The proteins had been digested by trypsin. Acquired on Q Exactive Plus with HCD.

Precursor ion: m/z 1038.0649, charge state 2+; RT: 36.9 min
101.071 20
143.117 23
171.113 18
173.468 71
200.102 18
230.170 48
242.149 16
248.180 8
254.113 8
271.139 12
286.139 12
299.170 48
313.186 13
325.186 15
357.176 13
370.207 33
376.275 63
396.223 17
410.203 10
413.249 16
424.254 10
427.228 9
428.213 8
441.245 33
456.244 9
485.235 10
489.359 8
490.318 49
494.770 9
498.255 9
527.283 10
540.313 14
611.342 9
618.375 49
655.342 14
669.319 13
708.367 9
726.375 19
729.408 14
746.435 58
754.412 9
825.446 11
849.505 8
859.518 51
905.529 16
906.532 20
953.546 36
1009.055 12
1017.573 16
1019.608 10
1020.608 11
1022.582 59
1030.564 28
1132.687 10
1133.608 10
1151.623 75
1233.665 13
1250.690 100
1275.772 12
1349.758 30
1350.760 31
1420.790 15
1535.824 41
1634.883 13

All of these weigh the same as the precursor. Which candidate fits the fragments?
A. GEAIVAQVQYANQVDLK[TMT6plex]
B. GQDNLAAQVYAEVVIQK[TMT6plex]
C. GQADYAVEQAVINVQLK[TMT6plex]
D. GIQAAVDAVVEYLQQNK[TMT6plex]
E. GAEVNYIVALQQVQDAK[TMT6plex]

D: GIQAAVDAVVEYLQQNK[TMT6plex]. Matched ions (b and y): 2 for A, 1 for B, 2 for C, 20 for D and 3 for E.

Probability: 0.99
Fragment annotation:
y8: 1250.690
y7: 1151.623
y1: 376.275
y6: 1022.582
y4: 746.435
y5: 859.518
y2: 490.318
y3: 618.375
intact tag: 230.170
b3: 299.170
y11: 1535.824
b5: 441.245
b4: 370.207
y9 isotope: 1350.760
y9: 1349.758
a2: 143.117
Imm-Q: 101.071
b8: 726.375
internal QA: 200.102
b2: 171.113
internal IQ: 242.149
a5: 413.249
y10: 1420.790
b7: 655.342
y4-NH3: 729.408
b6: 540.313
y12: 1634.883
y8-NH3: 1233.665
internal AAVD: 357.176
internal IQA: 313.186
internal AVD: 286.139
internal QAA: 271.139
b9: 825.446
y7-H2O: 1133.608
b8-H2O: 708.367